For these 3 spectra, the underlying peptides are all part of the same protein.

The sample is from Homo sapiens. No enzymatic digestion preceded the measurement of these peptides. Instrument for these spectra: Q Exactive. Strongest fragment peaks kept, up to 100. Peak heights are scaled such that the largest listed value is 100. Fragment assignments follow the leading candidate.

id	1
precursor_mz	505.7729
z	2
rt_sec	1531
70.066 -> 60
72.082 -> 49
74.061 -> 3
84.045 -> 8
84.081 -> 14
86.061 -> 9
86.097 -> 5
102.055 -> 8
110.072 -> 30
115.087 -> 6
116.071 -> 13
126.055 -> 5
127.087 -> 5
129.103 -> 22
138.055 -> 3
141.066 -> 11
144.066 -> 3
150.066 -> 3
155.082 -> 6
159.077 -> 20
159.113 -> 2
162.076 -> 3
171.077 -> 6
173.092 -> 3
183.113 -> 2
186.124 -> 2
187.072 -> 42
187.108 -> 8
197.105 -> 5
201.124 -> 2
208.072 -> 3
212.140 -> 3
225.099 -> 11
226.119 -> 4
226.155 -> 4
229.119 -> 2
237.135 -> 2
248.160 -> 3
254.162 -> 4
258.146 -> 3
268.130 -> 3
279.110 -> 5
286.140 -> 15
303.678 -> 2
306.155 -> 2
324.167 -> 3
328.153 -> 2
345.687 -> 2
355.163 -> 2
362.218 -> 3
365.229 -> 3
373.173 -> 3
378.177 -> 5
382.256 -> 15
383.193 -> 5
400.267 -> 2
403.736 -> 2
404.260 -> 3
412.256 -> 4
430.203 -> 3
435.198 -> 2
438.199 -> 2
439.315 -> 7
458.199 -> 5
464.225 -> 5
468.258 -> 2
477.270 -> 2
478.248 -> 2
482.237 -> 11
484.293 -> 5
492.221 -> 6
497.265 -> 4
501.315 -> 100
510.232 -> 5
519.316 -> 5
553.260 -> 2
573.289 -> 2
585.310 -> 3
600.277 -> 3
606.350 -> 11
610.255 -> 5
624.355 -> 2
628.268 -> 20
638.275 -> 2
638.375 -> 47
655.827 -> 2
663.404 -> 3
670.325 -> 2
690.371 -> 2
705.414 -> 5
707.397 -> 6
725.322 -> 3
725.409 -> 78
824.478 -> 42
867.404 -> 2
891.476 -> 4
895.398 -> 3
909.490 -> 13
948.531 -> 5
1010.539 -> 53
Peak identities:
248.160,y2
404.260,y3
501.315,y4
638.375,y5
725.409,y6
824.478,y7
477.270,y8^2
187.072,b2
286.140,b3
373.173,b4
510.232,b5
891.476,b8
102.055,y1-H2O
484.293,y4-NH3
707.397,y6-H2O
403.736,y7-H2O^2
468.258,y8-H2O^2
268.130,b3-H2O
355.163,b4-H2O
492.221,b5-H2O
159.077,a2
258.146,a3
482.237,a5
497.265,parent-NH3^2
1010.539,parent
159.113,int. VS-CO
187.108,int. VS
197.105,int. SH-CO
201.124,int. EV-CO
225.099,int. SH
229.119,int. EV
254.162,int. PR
306.155,int. VSH-H2O
324.167,int. VSH
382.256,int. PRK
519.316,int. HPRK
70.066,imm(P)
72.082,imm(V)
74.061,imm(T)
84.045,imm(E-H2O)
84.081,imm(K-NH3)
110.072,imm(H)
Possible identities:
- GEVSHPRKT 99%

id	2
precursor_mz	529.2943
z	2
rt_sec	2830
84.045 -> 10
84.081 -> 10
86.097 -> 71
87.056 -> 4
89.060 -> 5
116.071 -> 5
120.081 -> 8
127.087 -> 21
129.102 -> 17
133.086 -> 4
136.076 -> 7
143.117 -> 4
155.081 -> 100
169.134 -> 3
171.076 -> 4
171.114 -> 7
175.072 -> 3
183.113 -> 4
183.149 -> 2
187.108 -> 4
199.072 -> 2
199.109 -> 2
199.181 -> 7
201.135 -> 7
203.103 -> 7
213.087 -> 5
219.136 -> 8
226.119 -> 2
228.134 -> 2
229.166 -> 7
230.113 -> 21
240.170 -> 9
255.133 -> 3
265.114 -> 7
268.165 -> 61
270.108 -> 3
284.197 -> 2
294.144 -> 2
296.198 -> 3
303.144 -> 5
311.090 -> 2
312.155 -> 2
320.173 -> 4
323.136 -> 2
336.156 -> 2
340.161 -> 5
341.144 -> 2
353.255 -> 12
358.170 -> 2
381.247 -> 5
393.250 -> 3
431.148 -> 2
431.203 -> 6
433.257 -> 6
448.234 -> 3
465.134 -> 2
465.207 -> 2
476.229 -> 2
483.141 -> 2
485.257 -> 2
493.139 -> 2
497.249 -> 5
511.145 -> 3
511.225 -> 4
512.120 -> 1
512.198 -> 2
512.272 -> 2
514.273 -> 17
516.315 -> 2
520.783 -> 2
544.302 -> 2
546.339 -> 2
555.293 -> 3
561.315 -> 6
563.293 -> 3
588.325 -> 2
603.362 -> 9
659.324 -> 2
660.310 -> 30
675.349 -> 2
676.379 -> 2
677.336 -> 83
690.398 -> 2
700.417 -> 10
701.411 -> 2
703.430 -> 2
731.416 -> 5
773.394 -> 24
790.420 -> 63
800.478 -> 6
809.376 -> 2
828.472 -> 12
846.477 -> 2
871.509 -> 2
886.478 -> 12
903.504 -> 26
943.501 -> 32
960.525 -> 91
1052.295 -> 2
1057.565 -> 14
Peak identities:
230.113,y2
358.170,y3
514.273,y4
677.336,y5
790.420,y6
903.504,y7
960.525,y8
155.081,b2
268.165,b3
381.247,b4
700.417,b6
828.472,b7
213.087,y2-NH3
340.161,y3-H2O
341.144,y3-NH3
497.249,y4-NH3
660.310,y5-NH3
773.394,y6-NH3
886.478,y7-NH3
943.501,y8-NH3
127.087,a2
240.170,a3
353.255,a4
800.478,a7
520.783,parent-NH3^2
143.117,int. GL-CO
171.114,int. GL
226.119,int. QP
284.197,int. GLI
320.173,int. YR
433.257,int. IYR
448.234,int. YRQ
546.339,int. LIYR
561.315,int. IYRQ
84.045,imm(Q-NH3)
86.097,imm(L/I)
87.056,imm(N)
136.076,imm(Y)
Possible identities:
- PGLIYRQPN 99%

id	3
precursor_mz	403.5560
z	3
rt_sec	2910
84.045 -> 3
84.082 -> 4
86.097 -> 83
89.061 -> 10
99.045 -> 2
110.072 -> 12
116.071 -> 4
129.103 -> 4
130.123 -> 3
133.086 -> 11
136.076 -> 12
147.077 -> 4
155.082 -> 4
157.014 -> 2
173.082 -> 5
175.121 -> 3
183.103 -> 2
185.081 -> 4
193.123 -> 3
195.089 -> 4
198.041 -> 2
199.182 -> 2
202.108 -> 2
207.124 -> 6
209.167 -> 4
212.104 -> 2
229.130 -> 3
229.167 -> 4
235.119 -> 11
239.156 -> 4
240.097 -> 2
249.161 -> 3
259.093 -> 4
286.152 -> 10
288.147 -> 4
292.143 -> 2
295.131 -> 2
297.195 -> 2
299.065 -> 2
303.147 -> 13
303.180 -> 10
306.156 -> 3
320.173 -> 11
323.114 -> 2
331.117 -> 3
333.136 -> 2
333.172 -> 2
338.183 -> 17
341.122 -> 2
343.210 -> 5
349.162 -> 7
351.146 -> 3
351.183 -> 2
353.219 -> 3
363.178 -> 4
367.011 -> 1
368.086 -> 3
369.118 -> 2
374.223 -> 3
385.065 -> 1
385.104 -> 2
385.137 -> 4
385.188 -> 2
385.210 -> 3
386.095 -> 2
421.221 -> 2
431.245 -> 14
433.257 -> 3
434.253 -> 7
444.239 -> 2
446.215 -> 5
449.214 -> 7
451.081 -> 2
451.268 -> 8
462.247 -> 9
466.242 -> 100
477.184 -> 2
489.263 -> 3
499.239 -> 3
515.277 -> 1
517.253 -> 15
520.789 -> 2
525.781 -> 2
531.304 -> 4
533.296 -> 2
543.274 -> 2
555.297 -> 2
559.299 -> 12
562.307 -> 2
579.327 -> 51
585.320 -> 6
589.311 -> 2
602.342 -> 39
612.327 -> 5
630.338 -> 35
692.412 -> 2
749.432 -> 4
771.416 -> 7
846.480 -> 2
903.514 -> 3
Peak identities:
147.077,y1
303.180,y2
466.242,y3
579.327,y4
692.412,y5
749.432,y6
846.480,y7
903.514,y8
520.789,y9^2
306.156,b3
363.178,b4
517.253,b6
630.338,b7
286.152,y2-NH3
449.214,y3-NH3
288.147,b3-H2O
499.239,b6-H2O
612.327,b7-H2O
602.342,a7
155.082,int. GP
195.089,int. HG
207.124,int. PH-CO
212.104,int. GPG
235.119,int. PH
292.143,int. PHG
320.173,int. YR
349.162,int. HGPG
433.257,int. IYR
446.215,int. PHGPG
559.299,int. PHGPGL
84.045,imm(Q-NH3)
86.097,imm(L/I)
110.072,imm(H)
136.076,imm(Y)
Possible identities:
- APHGPGLIYRQ 99%

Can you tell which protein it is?
Alpha-2-HS-glycoprotein (AHSG, P02765).

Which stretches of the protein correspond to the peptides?
APHGPGLIYRQ (19-29), PGLIYRQPN (23-31), GEVSHPRKT (331-339).

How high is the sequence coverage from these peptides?
Sequence coverage: 22/367 residues, 6%.